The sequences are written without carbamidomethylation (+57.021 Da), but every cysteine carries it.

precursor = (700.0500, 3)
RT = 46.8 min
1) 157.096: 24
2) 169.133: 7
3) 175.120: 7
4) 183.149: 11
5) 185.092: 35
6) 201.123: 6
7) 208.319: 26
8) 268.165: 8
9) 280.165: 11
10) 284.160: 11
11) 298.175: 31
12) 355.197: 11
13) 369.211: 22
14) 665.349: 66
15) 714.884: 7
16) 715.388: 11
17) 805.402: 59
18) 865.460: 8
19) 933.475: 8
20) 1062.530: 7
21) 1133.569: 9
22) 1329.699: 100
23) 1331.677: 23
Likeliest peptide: SPIATTVVPVAEKPAWFER [0.99]
PTMs: none | Chemical formula: C98H152N24O27 | Bond coverage: 9 of 18 | Protein: ATP-dependent DNA helicase RecG (RAM_08900, A0A9R0NTF6) | Position in protein: 462-480 | Observed mass: 2097.128 Da | Order not shown by the fragments: S1-P2, T5-V7, P9-V10, E12-K13, P14-E18
Matched peaks:
y1	175.12
y6	805.40
y8	1062.53
y9	1133.57
y11	1329.70
y11 2+	665.35
y12 2+	714.88
y15 2+	865.46
b2	185.09
b3	298.18
b4	369.21
b3-H2O	280.17
a2	157.10
internal TV	201.12
internal PVA	268.17
internal EKP	355.20
y12 2+ M+1	715.39

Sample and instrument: The sample was taken from Amycolatopsis mediterranei S699. Experimental condition: material: cells. Cleavage enzyme: trypsin. The experiment used Q Exactive as its mass spectrometer.